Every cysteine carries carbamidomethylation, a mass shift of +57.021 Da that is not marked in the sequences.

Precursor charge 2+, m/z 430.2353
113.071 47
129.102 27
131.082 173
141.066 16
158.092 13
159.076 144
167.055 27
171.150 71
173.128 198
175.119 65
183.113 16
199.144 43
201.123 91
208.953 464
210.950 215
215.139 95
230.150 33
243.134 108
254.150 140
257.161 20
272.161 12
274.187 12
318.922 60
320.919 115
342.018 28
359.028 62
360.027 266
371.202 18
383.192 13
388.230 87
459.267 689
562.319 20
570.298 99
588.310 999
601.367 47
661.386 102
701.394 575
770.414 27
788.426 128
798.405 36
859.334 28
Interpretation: ASLEANVR
ID confidence: very strong, 99%
Elemental formula: C35H62N12O13; Matched intensity: 69%; Bond coverage: 7 of 7; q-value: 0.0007
Marked peaks: 175.119 [y1 +R], 274.187 [y2 +V], 388.230 [y3 +N], 459.267 [y4 +A], 588.310 [y5 +E], 701.394 [y6 +L], 788.426 [y7 +S], 159.076 [b2 +AS], 272.161 [b3 +L], 158.092 [y1-NH3], 257.161 [y2-NH3], 371.202 [y3-NH3], 570.298 [y5-H2O], 770.414 [y7-H2O], 141.066 [b2-H2O], 254.150 [b3-H2O], 383.192 [b4-H2O], 131.082 [a2], 173.128 [internal SL-CO], 183.113 [internal SL-H2O], 201.123 [internal SL], 215.139 [internal LE-CO], 243.134 [internal LE]

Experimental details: The sample was prepared from Escherichia coli. Sample details: strain: chi1488 (minicell-producing); material: minicells (cell poles); extract: anti-GFP pull-down of MS2-GFP-bound RNA, on-bead tryptic digest. Proteolytic enzyme: trypsin. Instrument used: Q Exactive Plus. The software merged each recognised isotope cluster into one peak at charge 1.